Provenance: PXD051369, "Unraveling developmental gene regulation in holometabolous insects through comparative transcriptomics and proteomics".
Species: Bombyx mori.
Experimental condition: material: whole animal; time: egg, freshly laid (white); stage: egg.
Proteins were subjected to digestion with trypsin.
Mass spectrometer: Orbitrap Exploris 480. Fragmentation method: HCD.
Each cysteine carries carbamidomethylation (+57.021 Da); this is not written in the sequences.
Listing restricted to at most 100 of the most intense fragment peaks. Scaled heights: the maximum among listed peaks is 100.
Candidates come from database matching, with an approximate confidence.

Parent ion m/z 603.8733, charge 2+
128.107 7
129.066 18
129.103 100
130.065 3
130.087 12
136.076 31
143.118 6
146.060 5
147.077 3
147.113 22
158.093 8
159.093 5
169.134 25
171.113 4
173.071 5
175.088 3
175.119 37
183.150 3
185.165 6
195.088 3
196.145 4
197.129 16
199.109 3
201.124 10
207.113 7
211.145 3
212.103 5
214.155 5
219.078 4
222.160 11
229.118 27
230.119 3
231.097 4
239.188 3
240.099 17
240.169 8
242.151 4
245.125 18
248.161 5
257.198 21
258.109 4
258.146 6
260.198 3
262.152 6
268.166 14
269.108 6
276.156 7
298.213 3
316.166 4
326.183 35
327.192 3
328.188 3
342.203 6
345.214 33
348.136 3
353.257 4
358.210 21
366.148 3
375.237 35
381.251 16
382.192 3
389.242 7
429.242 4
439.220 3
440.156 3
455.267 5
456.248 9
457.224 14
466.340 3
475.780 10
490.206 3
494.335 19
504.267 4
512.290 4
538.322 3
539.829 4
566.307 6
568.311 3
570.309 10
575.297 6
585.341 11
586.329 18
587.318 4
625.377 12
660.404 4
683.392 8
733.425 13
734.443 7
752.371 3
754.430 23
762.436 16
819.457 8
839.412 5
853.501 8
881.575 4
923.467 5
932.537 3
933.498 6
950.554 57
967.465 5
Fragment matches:
ion	m/z
y3 +HGL	326.183
y4 +M	457.224
y5 +L	570.309
y6 +L	683.392
y6++	342.203
y7 +A	754.430
y8 +V	853.501
y9 +P	950.554
y9++	475.780
y10++ +K	539.829
b2 +KK	257.198
b8	881.575
b10++ +HG	538.322
y2-H2O	171.113
b2-H2O	239.188
b2-NH3	240.169
PVA internal	268.166
ALL internal	298.213
PVAL internal	381.251
LMH internal	382.192
PVALL internal	494.335
PVALLM internal	625.377
Candidates:
1. KKPVALLMHGL (confidence 99%)
Formula: C56H99N15O12S; Calculated monoisotopic mass: 1205.7318 Da; Error: +0.2 ppm; Cleavages seen: 9 of 10; Protein: Egg-specific protein (693022, Q17219); Species: Bombyx mori; Observed mass: 1205.732 Da; Order not fixed by the main ion series: H9-G10